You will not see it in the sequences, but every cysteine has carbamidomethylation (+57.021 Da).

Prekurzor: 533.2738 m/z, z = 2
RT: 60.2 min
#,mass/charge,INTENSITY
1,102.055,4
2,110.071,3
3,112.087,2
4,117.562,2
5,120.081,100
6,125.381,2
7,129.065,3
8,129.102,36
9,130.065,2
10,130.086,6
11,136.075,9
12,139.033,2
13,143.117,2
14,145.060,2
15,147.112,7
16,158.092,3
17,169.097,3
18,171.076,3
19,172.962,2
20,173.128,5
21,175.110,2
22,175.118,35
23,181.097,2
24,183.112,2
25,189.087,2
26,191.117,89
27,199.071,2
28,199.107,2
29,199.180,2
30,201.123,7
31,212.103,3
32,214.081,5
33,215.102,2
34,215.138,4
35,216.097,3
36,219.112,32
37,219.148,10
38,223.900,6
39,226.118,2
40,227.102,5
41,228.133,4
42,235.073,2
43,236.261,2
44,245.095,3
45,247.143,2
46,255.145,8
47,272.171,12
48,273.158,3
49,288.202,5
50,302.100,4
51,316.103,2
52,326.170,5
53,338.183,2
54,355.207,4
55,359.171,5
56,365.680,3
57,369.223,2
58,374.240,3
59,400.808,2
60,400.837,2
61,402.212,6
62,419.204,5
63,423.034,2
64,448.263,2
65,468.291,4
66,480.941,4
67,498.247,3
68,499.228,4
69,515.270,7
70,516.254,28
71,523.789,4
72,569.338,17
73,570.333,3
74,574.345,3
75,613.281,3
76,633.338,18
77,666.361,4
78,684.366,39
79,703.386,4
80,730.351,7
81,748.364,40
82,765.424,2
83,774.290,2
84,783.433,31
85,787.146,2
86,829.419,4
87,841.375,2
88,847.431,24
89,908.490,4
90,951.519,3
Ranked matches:
  AFVDTLM[Oxidation]PR - high
PTMs: oxidation on M7
Elemental formula: C47H76N12O14S
Monoisotopic mass: 1064.5325 Da
Error: +0.5 ppm
Residues whose order the peaks leave open: A1-F2, T5-L6
Fragment ions: 112.087 immonium R-NH3; 120.081 immonium F; 158.092 y1-NH3; 175.118 y1; 191.117 a2; 215.102 internal VD; 215.138 internal TL; 219.112 b2; 219.148 internal FV-CO; 245.095 internal M[Oxidation]P; 247.143 internal FV; 255.145 y2-NH3; 272.171 y2; 355.207 y3-CH4SO; 365.680 y6-H2O²⁺; 419.204 y3; 468.291 y4-CH4SO; 569.338 y5-CH4SO; 633.338 y5; 684.366 y6-CH4SO; 730.351 y6-H2O; 748.364 y6; 783.433 y7-CH4SO; 829.419 y7-H2O; 847.431 y7

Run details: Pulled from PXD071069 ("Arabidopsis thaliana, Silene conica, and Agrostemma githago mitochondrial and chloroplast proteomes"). Percoll-gradient chloroplasts from rosette leaves; lysis with PreOmics iST buffer, S-trap trypsin digestion; nanoLC (EASY-nLC 1200, Aurora 25 cm C18, 160 min gradient) on Q Exactive HF, positive ESI, data-dependent top-12 MS/MS; label-free quantification. Sample details: organism: Arabidopsis thaliana; strain: Col-0; material: purified chloroplasts from rosette leaves; time: about 9 weeks after sowing; medium: potting mix, short day (10 h light); extract: PreOmics iST lysis, S-trap tryptic digest. Digestion enzyme: trypsin. Instrument and fragmentation method: Q Exactive HF, HCD.